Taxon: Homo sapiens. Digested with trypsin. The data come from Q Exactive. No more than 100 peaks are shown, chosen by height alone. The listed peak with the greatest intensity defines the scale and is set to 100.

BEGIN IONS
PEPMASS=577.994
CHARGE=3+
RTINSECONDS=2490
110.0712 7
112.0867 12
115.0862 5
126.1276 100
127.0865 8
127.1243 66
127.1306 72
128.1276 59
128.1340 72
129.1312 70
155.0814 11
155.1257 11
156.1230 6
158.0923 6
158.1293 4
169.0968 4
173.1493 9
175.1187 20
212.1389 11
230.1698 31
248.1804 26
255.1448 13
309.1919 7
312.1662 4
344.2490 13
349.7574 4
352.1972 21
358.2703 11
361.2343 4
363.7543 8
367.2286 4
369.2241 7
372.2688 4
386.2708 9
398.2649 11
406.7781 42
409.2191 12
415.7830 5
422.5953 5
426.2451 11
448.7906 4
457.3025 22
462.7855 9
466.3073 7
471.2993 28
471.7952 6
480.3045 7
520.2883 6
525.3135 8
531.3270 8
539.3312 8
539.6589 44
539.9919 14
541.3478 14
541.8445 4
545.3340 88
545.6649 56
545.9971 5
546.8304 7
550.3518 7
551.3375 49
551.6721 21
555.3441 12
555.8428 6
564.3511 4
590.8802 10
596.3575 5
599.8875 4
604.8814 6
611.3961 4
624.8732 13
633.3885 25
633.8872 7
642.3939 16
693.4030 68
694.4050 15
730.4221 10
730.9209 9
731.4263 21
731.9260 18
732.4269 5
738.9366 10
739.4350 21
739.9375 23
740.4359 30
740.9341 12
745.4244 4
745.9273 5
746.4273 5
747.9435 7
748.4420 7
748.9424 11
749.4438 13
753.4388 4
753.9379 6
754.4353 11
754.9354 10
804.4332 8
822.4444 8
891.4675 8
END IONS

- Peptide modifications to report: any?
  Yes. Present: a TMT 6/10/11-plex tag on the N-terminus, a TMT 6/10/11-plex tag on K2 and phosphorylation on S3.

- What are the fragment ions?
  126.1276 → reporter
545.3340 → p-H3PO4^3
127.1306 → reporter
128.1340 → reporter
129.1312 → reporter
693.4030 → y7
127.1243 → reporter
128.1276 → reporter
545.6649 → p-H3PO4^3 M+1
406.7781 → b3-H3PO4^2
230.1698 → tag ion
471.2993 → b4-H3PO4^2
633.3885 → b8-H3PO4^2
352.1972 → y3-NH3
175.1187 → y1
694.4050 → y7 M+1
255.1448 → y2-NH3
409.2191 → y4-NH3
112.0867 → imm(R-NH3)
555.3441 → b6-H3PO4^2
426.2451 → y4
155.0814 → int GP
386.2708 → b1
127.0865 → int GP-CO
822.4444 → y8
804.4332 → y8-H2O
363.7543 → b2-NH3^2
525.3135 → y5
891.4675 → y9-H3PO4
369.2241 → y3
633.8872 → b8-H3PO4^2 M+1
158.0923 → y1-NH3
555.8428 → b6-H3PO4^2 M+1
604.8814 → b7-H3PO4^2
520.2883 → b4^2
545.9971 → p-H3PO4^3 M+2
372.2688 → b2^2
169.0968 → int PA

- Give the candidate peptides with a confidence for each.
  (tmt)-RK(tmt)S(ph)EPAVGPPR (confident, 99%)

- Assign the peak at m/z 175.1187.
  That peak, m/z 175.1187, is y1: the last residue (R), charge 1+.